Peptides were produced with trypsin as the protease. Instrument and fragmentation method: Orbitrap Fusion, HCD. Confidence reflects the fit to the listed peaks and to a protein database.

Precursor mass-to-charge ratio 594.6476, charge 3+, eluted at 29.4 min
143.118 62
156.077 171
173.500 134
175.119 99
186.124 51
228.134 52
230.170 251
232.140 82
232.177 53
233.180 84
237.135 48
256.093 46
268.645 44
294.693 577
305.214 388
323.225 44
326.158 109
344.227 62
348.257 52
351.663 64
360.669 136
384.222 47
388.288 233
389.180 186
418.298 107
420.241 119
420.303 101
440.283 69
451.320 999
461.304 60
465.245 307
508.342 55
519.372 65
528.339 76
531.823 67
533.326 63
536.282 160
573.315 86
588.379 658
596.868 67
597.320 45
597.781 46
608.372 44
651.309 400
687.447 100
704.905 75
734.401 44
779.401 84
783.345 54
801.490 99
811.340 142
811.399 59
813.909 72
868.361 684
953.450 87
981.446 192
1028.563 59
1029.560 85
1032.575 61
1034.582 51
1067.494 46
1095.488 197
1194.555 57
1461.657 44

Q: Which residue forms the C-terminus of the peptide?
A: K = lysine.

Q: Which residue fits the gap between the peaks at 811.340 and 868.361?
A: Spacing 57.021 -> glycine (G), residue mass 57.021.

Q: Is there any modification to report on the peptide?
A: Yes. To report: a TMTpro tag on the N-terminus, carbamidomethylation on C1, carbamidomethylation on C4 and a TMTpro tag on K10.

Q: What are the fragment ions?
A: [(451.320, "y1 +K[TMTpro]"), (588.379, "y2 +H"), (294.693, "y2++"), (687.447, "y3 +V"), (344.227, "y3++"), (801.490, "y4 +N"), (465.245, "b1 +[TMTpro]-C[Carbamidomethyl]"), (536.282, "b2 +A"), (651.309, "b3 +D"), (811.340, "b4 +C[Carbamidomethyl]"), (868.361, "b5 +G"), (981.446, "b6 +L"), (1095.488, "b7 +N"), (1194.555, "b8 +V"), (783.345, "a4"), (953.450, "a6"), (1067.494, "a7"), (228.134, "int LN"), (237.135, "int VH"), (384.222, "int GLNV"), (305.214, "whole tag")]

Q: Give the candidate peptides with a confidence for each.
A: [TMTpro]-C[Carbamidomethyl]ADC[Carbamidomethyl]GLNVHK[TMTpro] [very high, 99%]

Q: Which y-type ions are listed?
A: y1, y2, y3 and y4.

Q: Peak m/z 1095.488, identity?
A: m/z 1095.488 = b7; the first 7 residues (CADCGLN), charge 1+.

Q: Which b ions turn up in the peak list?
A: b1, b2, b3, b4, b5, b6, b7 and b8.

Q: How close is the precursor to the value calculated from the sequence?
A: We calculate m/z 594.6476, so the error is 0.0 ppm.